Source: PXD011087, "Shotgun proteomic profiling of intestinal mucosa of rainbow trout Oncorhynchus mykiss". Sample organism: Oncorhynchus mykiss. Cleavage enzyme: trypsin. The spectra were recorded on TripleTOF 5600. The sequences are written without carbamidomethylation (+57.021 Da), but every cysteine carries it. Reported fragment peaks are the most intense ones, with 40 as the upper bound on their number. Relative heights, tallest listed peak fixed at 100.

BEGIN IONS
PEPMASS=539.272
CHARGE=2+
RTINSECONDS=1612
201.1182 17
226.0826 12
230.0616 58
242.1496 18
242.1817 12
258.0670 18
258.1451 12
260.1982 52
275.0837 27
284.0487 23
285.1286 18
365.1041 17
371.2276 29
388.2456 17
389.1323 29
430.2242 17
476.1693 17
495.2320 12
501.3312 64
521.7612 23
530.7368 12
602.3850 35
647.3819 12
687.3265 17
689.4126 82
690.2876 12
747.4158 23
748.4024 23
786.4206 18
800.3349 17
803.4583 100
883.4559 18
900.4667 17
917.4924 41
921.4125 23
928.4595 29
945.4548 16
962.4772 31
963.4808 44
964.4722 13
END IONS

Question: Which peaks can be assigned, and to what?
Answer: y2 at 260.1982; y4 at 501.3312; y5 at 602.3850; y6 at 689.4126; y7 at 803.4583; y8 at 917.4924; b2 at 275.0837; b6 at 690.2876; y3-NH3 at 371.2276; y7-NH3 at 786.4206; y8-NH3 at 900.4667; b7-H2O at 800.3349; int LQ at 242.1496

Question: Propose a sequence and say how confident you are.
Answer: CNNSTLQIK
Confidence: 0.99

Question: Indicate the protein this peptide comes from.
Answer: Adenylyl cyclase-associated protein (A0A8C7TQB0), residues 357 to 365; number of other genes with the same peptide: 6.